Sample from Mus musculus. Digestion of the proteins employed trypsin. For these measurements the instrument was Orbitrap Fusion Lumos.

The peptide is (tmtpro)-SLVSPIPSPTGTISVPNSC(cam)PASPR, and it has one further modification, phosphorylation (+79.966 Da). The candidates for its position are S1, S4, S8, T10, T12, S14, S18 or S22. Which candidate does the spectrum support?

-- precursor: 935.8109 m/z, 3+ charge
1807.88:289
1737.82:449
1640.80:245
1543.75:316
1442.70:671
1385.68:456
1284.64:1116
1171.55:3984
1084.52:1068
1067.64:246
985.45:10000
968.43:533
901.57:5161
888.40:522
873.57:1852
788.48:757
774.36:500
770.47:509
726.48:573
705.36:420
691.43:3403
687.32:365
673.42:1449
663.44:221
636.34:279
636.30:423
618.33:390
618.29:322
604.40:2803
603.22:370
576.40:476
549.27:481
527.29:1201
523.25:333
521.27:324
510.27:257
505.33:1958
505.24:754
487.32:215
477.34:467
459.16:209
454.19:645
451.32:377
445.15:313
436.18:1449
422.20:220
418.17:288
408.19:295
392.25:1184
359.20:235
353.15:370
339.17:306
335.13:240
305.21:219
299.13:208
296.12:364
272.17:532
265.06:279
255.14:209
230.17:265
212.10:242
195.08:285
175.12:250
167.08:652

The peptide is (tmtpro)-SLVSPIPS(ph)PTGTISVPNSC(cam)PASPR; the site is S8. The observation of y15 at 1543.75 and y16 at 1640.80 is consistent with S8 and inconsistent with T10. The modification must be on S8, not on S4, to fit b4 at 691.43, b5 at 788.48 and b6 at 901.57. ion(s): y13 at 1385.68, y14 at 1442.70 and y15 at 1543.75 | fits: S8 | does not fit: T12.

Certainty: near certain, 99%
Peak annotations: 175.12 y1, 212.10 PN internal, 255.14 y2-NH3, 265.06 PS(ph) internal, 272.17 y2, 299.13 PNS internal, 305.21 tag ion, 359.20 y3, 392.25 b1, 459.16 PNSC(cam) internal, 477.34 a2, 487.32 b2-H2O, 505.33 b2, 510.27 y5-NH3, 527.29 y5, 576.40 a3, 604.40 b3, 663.44 a4, 673.42 b4-H2O, 687.32 y6, 691.43 b4, 770.47 b5-H2O, 774.36 y7, 788.48 b5, 873.57 a6, 888.40 y8, 901.57 b6, 968.43 y9-NH3, 985.45 y9, 1067.64 b8-H3PO4, 1084.52 y10, 1171.55 y11, 1284.64 y12, 1385.68 y13, 1442.70 y14, 1543.75 y15, 1640.80 y16